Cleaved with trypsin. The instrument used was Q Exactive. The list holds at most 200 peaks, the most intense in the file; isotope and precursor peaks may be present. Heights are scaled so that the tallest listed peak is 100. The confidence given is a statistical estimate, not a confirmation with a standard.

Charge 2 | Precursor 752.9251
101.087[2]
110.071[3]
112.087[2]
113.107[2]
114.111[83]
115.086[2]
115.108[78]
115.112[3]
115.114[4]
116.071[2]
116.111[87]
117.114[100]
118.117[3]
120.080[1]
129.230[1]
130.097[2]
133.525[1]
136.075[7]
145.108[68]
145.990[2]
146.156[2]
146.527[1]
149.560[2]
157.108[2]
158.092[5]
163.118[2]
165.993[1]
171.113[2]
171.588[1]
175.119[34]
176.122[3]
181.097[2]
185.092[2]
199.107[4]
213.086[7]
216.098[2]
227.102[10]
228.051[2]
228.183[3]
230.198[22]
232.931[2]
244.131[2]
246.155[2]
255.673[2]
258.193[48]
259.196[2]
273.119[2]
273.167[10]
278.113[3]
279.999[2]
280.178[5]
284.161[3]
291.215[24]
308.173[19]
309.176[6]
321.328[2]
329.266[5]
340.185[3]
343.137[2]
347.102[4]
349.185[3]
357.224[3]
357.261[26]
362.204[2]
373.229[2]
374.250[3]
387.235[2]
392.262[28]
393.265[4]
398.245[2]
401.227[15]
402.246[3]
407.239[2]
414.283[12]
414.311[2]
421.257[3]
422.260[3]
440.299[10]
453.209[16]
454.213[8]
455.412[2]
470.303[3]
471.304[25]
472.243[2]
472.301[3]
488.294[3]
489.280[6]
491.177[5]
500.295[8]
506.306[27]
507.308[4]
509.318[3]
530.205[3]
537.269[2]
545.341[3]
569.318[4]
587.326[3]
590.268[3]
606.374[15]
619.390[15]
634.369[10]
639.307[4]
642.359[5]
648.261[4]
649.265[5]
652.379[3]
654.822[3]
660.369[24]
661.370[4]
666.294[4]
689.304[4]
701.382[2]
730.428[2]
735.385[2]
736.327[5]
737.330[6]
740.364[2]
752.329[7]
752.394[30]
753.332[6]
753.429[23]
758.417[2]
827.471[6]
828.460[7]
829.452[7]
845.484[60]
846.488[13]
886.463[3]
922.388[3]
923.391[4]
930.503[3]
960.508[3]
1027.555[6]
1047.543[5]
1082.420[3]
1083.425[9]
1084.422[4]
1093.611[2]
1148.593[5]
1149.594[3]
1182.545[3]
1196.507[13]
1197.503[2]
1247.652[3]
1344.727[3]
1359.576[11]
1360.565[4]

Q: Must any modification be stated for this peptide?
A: Yes (an iTRAQ 4-plex tag on the N-terminus and an iTRAQ 4-plex tag on K11).

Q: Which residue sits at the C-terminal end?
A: Lysine (K)

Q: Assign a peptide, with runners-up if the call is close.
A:
#1 (itraq4)-LVTSDPEINTK(itraq4) | 99%

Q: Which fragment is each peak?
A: 114.111: reporter | 115.108: reporter | 115.112: reporter | 115.114: reporter | 116.111: reporter | 117.114: reporter | 118.117: reporter isotope | 145.108: intact tag | 185.092: internal DP-28 | 199.107: internal PE-28 | 213.086: internal DP | 216.098: internal NT | 227.102: internal PE | 230.198: a1 | 258.193: b1 | 259.196: b1 isotope | 291.215: y1 | 329.266: a2 | 340.185: internal PEI | 357.261: b2 | 374.250: y2-18 | 392.262: y2 | 393.265: y2 isotope | 440.299: b3-18 | 472.243: y7-17^2 | 488.294: y3-18 | 489.280: y3-17 | 506.306: y3 | 507.308: y3 isotope | 545.341: b4 | 619.390: y4 | 642.359: b5-18 | 660.369: b5 | 661.370: b5 isotope | 730.428: y5-18 | 827.471: y6-18 | 828.460: y6-17 | 845.484: y6 | 846.488: y6 isotope | 886.463: b7 | 960.508: y7 | 1047.543: y8 | 1148.593: y9 | 1149.594: y9 isotope | 1247.652: y10

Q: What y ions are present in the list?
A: y1, y2, y3, y4, y6, y7, y8, y9 and y10.

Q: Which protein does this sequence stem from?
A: Nuclear migration protein nudC (Nudc, O35685), residues 258 to 268.

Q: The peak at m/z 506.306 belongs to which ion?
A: The identity of the m/z 506.306 peak is y3: the last 3 residues (NTK), charge 1+.

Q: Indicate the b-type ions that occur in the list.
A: b1, b2, b4, b5 and b7.